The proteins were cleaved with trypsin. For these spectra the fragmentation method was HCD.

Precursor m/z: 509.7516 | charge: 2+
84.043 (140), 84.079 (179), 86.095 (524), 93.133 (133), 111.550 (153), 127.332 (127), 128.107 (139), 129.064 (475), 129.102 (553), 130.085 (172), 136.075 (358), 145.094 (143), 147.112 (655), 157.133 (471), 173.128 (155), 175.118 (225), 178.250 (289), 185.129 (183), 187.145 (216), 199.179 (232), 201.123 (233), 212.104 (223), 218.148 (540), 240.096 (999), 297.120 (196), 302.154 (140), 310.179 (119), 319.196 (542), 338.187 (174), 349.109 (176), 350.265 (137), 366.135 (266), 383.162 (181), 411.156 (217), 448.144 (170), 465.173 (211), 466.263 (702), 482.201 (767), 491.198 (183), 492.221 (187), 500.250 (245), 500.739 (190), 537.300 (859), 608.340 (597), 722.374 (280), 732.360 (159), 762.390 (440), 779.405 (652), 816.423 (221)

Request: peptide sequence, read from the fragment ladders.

The precursor's neutral mass is 1017.489 Da, given m/z 509.7516 and charge 2+.

y-ion series, C-terminus onward, starting at 19.018 (water plus a proton):
y1 147.112: +128.094 = K
y2 218.148: +71.036 = A
y3 319.196: +101.048 = T
y4 466.263: +147.067 = F
y5 537.300: +71.037 = A
y6 608.340: +71.040 = A
y7 722.374: +114.034 = N
y8 779.405: +57.031 = G
End of the y ladder to MH+: 239.09 = a gap of unknown composition

b ions in order from the N-terminus, measured from a proton (1.007):
b ion 240.096: +239.089 = a gap of unknown composition
b ion 297.120: +57.024 = G
b ion 411.156: +114.036 = N
b ion 482.201: +71.045 = A

Combined: [gap 239.089]GNAAFTAK. These steps give only the mass of each gap.

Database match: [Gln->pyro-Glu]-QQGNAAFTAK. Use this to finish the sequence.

[Gln->pyro-Glu]-QQ weighs 239.091, for the gap of 239.089.
Peptide mass: 1017.488 Da (calculated).

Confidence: 99%
Labelled peaks:
m/z 147.11: y1
m/z 218.15: y2
m/z 319.20: y3
m/z 466.26: y4
m/z 537.30: y5
m/z 608.34: y6
m/z 722.37: y7
m/z 779.41: y8
m/z 240.10: b2
m/z 297.12: b3
m/z 411.16: b4
m/z 482.20: b5
m/z 129.10: y1-H2O
m/z 130.09: y1-NH3
m/z 201.12: y2-NH3
m/z 762.39: y8-NH3
m/z 465.17: b5-NH3
m/z 84.04: a1
m/z 212.10: a2
m/z 500.74: parent-H2O 2+
m/z 84.08: imm. K-NH3